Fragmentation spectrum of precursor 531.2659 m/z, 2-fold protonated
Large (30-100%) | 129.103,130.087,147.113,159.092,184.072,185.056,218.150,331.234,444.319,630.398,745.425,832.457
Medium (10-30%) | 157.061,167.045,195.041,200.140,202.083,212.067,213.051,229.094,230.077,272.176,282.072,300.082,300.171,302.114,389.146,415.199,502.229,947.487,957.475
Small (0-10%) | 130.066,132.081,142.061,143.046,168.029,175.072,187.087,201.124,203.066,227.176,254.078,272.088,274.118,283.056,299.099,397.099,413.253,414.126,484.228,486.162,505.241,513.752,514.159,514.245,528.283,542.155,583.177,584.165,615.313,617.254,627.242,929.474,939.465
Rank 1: NN[+0.9840]SDWLLAK
Estimated probability: 65%
Also possible: N[+0.9840]NSDWLLAK [35%]
Protein: NAD-capped RNA hydrolase NUDT12 (NUDT12, Q9BQG2); Precursor neutral mass: 1060.517 Da
Peak annotations under the best match:
129.103	y1-H2O
130.087	y1-NH3
147.113	y1
159.092	imm. W
175.072	internal N[+0.9840]S-CO
185.056	internal N[+0.9840]S-H2O
200.140	y2-H2O
201.124	y2-NH3
202.083	a2
203.066	internal N[+0.9840]S
212.067	b2-H2O
213.051	b2-NH3
218.150	y2
227.176	internal LL
230.077	b2
272.176	internal WL-CO
274.118	internal DW-CO
299.099	b3-H2O
300.082	b3-NH3
300.171	internal WL
302.114	internal DW
331.234	y3
389.146	internal SDW
413.253	internal WLL
414.126	b4-H2O
415.199	internal DWL
444.319	y4
502.229	internal SDWL
528.283	internal DWLL
630.398	y5
745.425	y6
832.457	y7
929.474	y8-H2O
947.487	y8

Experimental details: This one is from Homo sapiens. Digestion enzyme: trypsin. The experiment used HCD for fragmentation.